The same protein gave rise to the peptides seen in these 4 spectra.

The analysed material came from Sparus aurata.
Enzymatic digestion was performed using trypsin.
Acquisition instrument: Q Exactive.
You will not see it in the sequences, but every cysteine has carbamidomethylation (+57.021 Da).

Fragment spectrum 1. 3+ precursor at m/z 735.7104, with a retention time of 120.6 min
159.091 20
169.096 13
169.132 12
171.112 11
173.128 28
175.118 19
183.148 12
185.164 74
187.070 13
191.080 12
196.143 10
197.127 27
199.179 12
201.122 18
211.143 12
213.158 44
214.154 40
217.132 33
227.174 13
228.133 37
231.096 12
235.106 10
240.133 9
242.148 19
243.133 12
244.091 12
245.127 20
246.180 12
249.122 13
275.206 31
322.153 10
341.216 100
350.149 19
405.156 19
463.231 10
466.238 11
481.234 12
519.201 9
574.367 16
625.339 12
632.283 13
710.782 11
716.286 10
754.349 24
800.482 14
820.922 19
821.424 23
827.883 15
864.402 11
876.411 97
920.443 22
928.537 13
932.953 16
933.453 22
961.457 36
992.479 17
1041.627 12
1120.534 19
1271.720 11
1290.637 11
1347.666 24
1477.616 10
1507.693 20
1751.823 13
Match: IVQIPFCGGIQCEEWIKK
Assignment confidence: 0.99
Annotation:
y2: 275.206
y4: 574.367
y7: 992.479
y8: 1120.534
y10: 1290.637
y11: 1347.666
y12: 1507.693
y12^2: 754.349
y13^2: 827.883
y14: 1751.823
y14^2: 876.411
y15^2: 932.953
b2: 213.158
b3: 341.216
a2: 185.164
internal GI: 171.112
internal IP-28: 183.148
internal IP: 211.143
internal QI-28: 214.154
internal PF-28: 217.132
internal VQ: 228.133
internal QI: 242.148
internal PF: 245.127
internal PFC: 405.156
internal PFCGG: 519.201
internal PFCGGI: 632.283
imm. W: 159.091
y15^2 iso1: 933.453

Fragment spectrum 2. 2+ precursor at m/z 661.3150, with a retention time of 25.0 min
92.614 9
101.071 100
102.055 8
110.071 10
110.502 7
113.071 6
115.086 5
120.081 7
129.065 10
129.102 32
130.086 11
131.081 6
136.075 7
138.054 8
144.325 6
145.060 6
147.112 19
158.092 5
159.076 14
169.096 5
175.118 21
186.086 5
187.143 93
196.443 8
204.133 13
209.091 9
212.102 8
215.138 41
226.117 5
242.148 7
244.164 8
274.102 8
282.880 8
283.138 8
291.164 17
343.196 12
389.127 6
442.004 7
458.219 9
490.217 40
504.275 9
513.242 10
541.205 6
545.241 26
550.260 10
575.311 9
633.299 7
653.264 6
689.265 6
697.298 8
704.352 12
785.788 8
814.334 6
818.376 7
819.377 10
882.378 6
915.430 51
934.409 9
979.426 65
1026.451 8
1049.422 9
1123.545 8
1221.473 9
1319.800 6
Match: TLQPGQM(ox)CVSGK
Assignment confidence: 0.99
Annotation:
y1: 147.112
y2: 204.133
y3: 291.164
y5: 550.260
y6: 697.298
y8: 882.378
y9: 979.426
y9^2: 490.217
b2: 215.138
b3: 343.196
y1-18: 129.102
y1-17: 130.086
y6-64: 633.299
y8-64: 818.376
y9-64: 915.430
y9-64^2: 458.219
y10-18^2: 545.241
a2: 187.143
internal QPG: 283.138
imm. Q: 101.071
Probable second peptide in the scan: TGDDDDEASIER [z=2] - b2 159.076, y1 175.118, b3 274.102, b4 389.127, y4 504.275, y5 575.311, y6 704.352, y7 819.377, y8 934.409, y11 1221.473

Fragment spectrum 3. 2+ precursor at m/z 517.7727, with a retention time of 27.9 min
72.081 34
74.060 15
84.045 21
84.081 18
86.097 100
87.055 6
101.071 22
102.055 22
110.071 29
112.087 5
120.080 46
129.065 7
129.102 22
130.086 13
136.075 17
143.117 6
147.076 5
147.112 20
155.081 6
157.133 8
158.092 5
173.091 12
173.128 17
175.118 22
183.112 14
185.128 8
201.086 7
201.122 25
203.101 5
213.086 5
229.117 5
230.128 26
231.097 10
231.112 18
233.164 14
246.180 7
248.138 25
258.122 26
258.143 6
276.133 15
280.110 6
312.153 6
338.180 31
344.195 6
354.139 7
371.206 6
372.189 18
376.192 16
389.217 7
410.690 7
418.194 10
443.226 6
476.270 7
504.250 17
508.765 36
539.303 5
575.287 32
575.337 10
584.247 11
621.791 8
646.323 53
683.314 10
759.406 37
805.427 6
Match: QFIAAQGGSR
Assignment confidence: 0.99
Annotation:
y1: 175.118
y4: 376.192
y5: 504.250
y6: 575.287
y7: 646.323
y8: 759.406
b2: 276.133
b3: 389.217
y1-17: 158.092
b2-18: 258.122
b3-18: 371.206
b3-17: 372.189
b4-17: 443.226
a1: 101.071
a2: 248.138
precursor-18^2: 508.765
internal IA-28: 157.133
internal IA: 185.128
imm. Q-17: 84.045
imm. L/I: 86.097
imm. R-17: 112.087
imm. F: 120.080

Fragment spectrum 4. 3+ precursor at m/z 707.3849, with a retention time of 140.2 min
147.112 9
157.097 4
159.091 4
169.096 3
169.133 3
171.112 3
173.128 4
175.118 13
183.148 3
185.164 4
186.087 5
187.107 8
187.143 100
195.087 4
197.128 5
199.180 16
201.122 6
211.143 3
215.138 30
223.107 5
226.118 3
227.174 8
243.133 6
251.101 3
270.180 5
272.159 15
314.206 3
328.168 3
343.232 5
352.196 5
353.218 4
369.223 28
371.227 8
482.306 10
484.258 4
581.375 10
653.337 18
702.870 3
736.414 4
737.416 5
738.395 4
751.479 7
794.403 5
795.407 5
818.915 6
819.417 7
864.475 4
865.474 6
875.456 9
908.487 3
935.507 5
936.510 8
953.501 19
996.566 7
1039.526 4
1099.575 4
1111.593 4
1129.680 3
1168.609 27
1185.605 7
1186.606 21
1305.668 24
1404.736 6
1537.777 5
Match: TIGVLTMVHGDNMGLVLPPR
Assignment confidence: 0.99
Annotation:
y1: 175.118
y3: 369.223
y4: 482.306
y5: 581.375
y7: 751.479
y9: 996.566
y10: 1111.593
y11: 1168.609
y12: 1305.668
y12^2: 653.337
y13: 1404.736
y13^2: 702.870
y15^2: 818.915
y16^2: 875.456
y18^2: 953.501
b2: 215.138
b3: 272.159
b4: 371.227
y3-17: 352.196
b2-18: 197.128
b4-18: 353.218
a2: 187.143
a4: 343.232
internal GV: 157.097
internal IG: 171.112
internal LP-28: 183.148
internal HG: 195.087
internal LP: 211.143
internal IGV: 270.180
internal VLT: 314.206
y15^2 iso1: 819.417

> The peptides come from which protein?
Bifunctional glutamate/proline--tRNA ligase (EPRS1, A0A671YUF6).